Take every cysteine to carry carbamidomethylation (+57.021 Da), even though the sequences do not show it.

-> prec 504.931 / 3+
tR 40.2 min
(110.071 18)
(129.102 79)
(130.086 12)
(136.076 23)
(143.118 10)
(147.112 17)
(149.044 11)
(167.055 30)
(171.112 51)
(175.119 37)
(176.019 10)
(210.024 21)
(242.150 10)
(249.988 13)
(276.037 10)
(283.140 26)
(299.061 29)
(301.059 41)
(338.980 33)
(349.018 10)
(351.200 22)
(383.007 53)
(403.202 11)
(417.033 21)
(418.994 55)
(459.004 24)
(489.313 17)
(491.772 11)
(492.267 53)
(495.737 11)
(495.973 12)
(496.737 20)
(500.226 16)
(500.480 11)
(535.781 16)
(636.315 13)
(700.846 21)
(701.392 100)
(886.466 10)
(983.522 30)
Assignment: LGASNSPGQPN(deam)SVKR [0.98]
Mods: deamidation on N11 | Calculated mass: 1511.7692 Da | Matched intensity: 39% | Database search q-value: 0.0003 | Precursor neutral mass: 1511.771 Da
Fragment matches: y6 at 701.392, y9++ at 492.267, b2 at 171.112, y1 at 175.119, y9 at 983.522, int(PGQ) at 283.140, y6++ at 351.200, y4 at 489.313, y10++ at 535.781, y12++ at 636.315, b3 at 242.150, a2 at 143.118, y8 at 886.466

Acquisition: Species listed for the study: Homo sapiens and Mus musculus. Proteins were digested with trypsin. MS/MS acquired on Q Exactive.